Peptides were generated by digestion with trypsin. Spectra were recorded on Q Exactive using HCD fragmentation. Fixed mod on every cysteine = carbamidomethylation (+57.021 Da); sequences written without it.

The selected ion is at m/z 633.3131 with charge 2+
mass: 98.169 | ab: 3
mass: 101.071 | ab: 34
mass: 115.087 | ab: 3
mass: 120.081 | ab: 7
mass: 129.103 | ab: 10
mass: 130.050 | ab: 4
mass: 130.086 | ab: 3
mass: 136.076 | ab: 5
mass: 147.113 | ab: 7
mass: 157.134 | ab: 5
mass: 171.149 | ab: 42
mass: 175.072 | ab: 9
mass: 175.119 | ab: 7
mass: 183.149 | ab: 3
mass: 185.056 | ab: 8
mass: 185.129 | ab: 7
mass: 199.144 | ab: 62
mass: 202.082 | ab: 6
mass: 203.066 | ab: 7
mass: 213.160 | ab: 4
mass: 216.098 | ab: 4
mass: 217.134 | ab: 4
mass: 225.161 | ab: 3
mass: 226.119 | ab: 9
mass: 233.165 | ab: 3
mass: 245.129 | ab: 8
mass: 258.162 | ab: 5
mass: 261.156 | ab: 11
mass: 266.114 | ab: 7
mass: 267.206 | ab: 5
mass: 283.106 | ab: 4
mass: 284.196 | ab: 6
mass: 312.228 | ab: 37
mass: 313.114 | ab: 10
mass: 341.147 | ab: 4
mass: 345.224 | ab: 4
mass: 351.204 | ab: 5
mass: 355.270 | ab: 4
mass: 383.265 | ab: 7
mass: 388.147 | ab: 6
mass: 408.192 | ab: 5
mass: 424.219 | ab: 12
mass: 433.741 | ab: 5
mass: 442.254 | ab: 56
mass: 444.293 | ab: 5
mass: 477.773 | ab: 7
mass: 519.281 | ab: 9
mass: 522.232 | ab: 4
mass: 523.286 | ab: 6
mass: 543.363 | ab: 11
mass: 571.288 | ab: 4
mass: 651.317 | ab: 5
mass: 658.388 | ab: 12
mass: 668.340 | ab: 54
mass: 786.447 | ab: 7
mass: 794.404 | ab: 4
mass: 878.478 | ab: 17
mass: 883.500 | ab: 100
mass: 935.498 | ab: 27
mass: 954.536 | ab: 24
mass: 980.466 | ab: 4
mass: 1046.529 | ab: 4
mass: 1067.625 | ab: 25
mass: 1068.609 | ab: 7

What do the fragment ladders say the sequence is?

The neutral mass is 1264.612 Da for the 2+ precursor at m/z 633.3131.

y ladder, starting at 19.018 for water plus a proton, read from the C-terminus:
y1 147.113: +128.095 = K
y2 261.156: +114.043 = N
y3 424.219: +163.063 = Y
y4 571.288: +147.069 = F
y5 668.340: +97.052 = P
y7 878.478: +210.138 = a gap that may be L/I + P (this step gives no order)
y8 935.498: +57.020 = G
The last y ion falls 330.12 short of MH+, which corresponds to an unresolved gap

The b ladder begins at 1.007 (a proton) and is read from the N-terminus:
b2 203.066: +202.059 = a gap that may be A + M, or D + S (this step gives no order)
b4 388.147: +185.081 = a gap that may be A + N, or G + Q (this step gives no order)

Across the two ladders, b 203.066 to the complement of y 935.498: 128.06 = Q

From these steps alone: [202.059 Da]QG[210.138 Da]PFYNK.

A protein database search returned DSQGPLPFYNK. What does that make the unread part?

202.059: DS, 202.059 by calculation
210.138: PL, 210.137 by calculation
Peptide mass: 1264.609 Da (calculated).

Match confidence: 0.99
Peak annotations: 101.071 immonium Q, 120.081 immonium F, 129.103 y1-H2O, 130.086 y1-NH3, 136.076 immonium Y, 147.113 y1, 175.072 a2, 185.056 b2-H2O, 203.066 b2, 261.156 y2, 313.114 b3-H2O, 388.147 b4, 408.192 int(PFY), 424.219 y3, 522.232 int(PFYN), 571.288 y4, 651.317 y5-NH3, 668.340 y5, 878.478 y7, 935.498 y8, 1046.529 y9-NH3
Probable co-eluting peptide: VVLAPQDVVVAR/2 at m/z 633.38, with 175.119 y1, 199.144 b2, 312.228 b3, 345.224 y3, 383.265 b4, 444.293 y4, 543.363 y5, 658.388 y6, 786.447 y7, 883.500 y8, 954.536 y9, 1067.625 y10